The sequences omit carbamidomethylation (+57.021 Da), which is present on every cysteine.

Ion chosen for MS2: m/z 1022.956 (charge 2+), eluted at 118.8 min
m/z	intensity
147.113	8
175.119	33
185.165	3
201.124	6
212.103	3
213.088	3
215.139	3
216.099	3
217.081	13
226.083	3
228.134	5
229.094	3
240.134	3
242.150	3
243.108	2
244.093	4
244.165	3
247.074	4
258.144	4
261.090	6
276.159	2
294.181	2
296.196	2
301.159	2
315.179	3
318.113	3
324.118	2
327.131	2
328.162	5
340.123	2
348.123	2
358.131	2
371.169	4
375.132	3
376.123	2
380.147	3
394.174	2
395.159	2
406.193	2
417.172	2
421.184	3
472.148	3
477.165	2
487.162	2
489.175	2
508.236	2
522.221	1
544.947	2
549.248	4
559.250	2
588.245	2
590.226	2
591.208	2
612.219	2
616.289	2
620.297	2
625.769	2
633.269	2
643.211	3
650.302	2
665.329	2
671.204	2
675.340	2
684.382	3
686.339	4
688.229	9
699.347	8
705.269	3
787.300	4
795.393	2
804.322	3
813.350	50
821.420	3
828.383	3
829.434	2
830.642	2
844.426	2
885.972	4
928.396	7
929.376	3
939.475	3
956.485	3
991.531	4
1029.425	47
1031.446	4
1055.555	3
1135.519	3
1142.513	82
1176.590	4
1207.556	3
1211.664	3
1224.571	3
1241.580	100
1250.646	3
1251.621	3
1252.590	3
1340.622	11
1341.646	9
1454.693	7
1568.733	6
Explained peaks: y1 at 175.119; int IT at 215.139; int EN-CO at 216.099; b2 at 217.081; int EN-H2O at 226.083; int NN at 229.094; int EN at 244.093; int DM at 247.074; int ME at 261.090; int NNV at 328.162; b3 at 348.123; int MEN at 375.132; int TDY at 380.147; y3 at 421.184; b4 at 477.165; int MENN at 489.175; y4 at 549.248; b5 at 591.208; y5-NH3 at 633.269; y5 at 650.302; b6-NH3 at 688.229; b7-NH3 at 787.300; b7 at 804.322; y6 at 813.350; y7 at 928.396; y8 at 1029.425; y9 at 1142.513; y10-NH3 at 1224.571; y10 at 1241.580; y12 at 1454.693; y13 at 1568.733
Sequence: TDMENNVVITDYTQMDR - very strong, 99%
PTMs: none
Theoretical neutral mass: 2043.8878 Da
Bond coverage: 13 of 16
From protein: T-complex protein 1 subunit delta (G4VHD9)
Protein's organism: Schistosoma mansoni

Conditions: Sample species: Schistosoma mansoni. Sample details: material: male head; time: adult, 45 days after mouse infection; sex: male. Cleavage enzyme: trypsin.